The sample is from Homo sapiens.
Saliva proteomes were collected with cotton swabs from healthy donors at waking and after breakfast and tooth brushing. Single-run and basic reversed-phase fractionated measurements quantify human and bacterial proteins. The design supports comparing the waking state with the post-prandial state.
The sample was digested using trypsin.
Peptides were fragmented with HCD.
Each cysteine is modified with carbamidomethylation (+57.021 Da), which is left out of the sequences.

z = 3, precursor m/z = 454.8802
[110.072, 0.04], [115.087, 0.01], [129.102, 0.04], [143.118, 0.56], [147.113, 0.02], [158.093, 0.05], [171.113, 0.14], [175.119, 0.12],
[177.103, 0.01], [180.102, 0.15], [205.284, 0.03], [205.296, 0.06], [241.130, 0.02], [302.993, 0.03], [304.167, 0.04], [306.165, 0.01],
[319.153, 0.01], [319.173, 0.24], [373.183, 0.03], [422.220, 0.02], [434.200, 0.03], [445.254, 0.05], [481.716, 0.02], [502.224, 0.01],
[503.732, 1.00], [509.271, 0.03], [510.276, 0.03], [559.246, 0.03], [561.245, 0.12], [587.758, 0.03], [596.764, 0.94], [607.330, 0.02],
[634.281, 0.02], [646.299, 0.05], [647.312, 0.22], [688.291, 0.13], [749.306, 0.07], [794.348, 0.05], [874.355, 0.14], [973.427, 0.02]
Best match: AVADTRDQ(+0.98)ADGSR 99%
Modified residues: deamidation on Q8
Chemical formula: C52H87N19O24
Precursor mass error: +1.2 ppm
Explained intensity: 73%
From protein: Polymeric immunoglobulin receptor (PIGR, P01833)
Observed mass: 1361.619 Da
Order not shown by the fragments: T5-R6, Q8-A9, G11-S12
Peak labels: a2 at 143.118 | y1-NH3 at 158.093 | b2 at 171.113 | y1 at 175.119 | y3 at 319.173 | internal-DTR at 373.183 | y4 at 434.200 | internal-TRDQ(+0.98) at 502.224 | y9(2+) at 503.732 | y10(2+) at 561.245 | y11-H2O(2+) at 587.758 | y11(2+) at 596.764 | y6 at 634.281 | y12(2+) at 646.299 | y7 at 749.306